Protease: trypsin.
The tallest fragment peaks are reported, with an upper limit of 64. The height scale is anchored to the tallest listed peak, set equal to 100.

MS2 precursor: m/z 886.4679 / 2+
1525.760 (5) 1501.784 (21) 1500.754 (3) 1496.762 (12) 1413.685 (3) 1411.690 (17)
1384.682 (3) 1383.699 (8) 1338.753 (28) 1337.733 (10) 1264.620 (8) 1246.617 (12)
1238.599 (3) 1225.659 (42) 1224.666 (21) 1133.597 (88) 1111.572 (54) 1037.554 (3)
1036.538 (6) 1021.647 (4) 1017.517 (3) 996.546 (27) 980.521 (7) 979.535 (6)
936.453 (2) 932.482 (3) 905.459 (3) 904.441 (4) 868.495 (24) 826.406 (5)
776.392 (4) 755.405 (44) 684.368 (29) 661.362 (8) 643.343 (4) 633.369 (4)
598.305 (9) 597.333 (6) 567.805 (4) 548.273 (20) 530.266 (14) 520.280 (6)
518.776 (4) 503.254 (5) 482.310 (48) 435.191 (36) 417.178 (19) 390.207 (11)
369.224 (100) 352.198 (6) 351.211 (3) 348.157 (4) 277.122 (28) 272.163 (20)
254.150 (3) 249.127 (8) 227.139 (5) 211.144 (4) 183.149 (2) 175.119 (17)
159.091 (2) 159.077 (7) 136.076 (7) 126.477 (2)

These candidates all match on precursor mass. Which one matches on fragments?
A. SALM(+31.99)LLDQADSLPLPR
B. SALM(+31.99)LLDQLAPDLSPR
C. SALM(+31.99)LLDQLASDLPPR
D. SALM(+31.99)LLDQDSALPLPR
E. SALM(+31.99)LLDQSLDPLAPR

Answer: C
Per candidate, the matched b and y ions number 15 for A, 17 for B, 20 for C, 15 for D and 14 for E.

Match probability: 90%
Peak labels: 175.119 y(1) | 369.224 y(3) | 482.310 y(4) | 597.333 y(5) | 684.368 y(6) | 755.405 y(7) | 868.495 y(8) | 996.546 y(9) | 1111.572 y(10) | 1224.666 y(11) | 1337.733 y(12) | 159.077 b(2) | 272.163 b(3) | 435.191 b(4) | 548.273 b(5) | 661.362 b(6) | 776.392 b(7) | 904.441 b(8) | 1017.517 b(9) | 1500.754 b(14) | 351.211 y(3)-H2O | 352.198 y(3)-NH3 | 979.535 y(9)-NH3 | 254.150 b(3)-H2O | 417.178 b(4)-H2O | 530.266 b(5)-H2O | 643.343 b(6)-H2O | 520.280 a(5) | 183.149 internal LP-CO | 211.144 internal LP | 249.127 internal LM(+31.99)-CO | 277.122 internal LM(+31.99) | 348.157 internal ALM(+31.99) | 390.207 internal LM(+31.99)L